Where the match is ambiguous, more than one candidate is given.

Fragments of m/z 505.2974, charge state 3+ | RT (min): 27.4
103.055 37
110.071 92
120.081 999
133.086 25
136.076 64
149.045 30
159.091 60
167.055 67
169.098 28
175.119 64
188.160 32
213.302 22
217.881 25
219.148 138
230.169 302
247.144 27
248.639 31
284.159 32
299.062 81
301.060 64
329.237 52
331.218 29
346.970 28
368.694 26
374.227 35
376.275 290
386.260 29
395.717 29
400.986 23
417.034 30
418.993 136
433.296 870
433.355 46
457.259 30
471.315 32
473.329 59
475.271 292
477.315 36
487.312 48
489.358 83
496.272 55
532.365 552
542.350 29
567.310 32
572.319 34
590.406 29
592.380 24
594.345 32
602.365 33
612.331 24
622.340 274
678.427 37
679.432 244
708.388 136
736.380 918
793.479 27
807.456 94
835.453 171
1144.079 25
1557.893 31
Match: (tmt)-GSTFNVFVGK(tmt) - 99%
Molecular formula: C65[13C]8H114N14[15N]2O18
Monoisotopic mass: 1512.8706 Da
Mass error: -0.2 ppm
Intensity explained: 75%
Bonds covered: 8 of 9
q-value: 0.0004
Neutral mass: 1512.870 Da
Fragment ions:
y1	376.275
y2	433.296
y3	532.365
y4	679.432
b2	374.227
b3	475.271
b4	622.340
b5	736.380
b6	835.453
b3-H2O	457.259
a4	594.345
a5	708.388
a6	807.456
VF-CO internal	219.148
VF internal	247.144
immonium F	120.081
cleaved tag	230.169

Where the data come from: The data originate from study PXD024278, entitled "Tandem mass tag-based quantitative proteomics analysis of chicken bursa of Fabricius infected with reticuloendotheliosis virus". Species of origin: Gallus gallus. The sample: strain: specific-pathogen-free chicken; material: bursa of Fabricius; fraction: 5. Peptides were produced with trypsin as the protease. Fragmentation was carried out by HCD, with Q Exactive Plus as the instrument.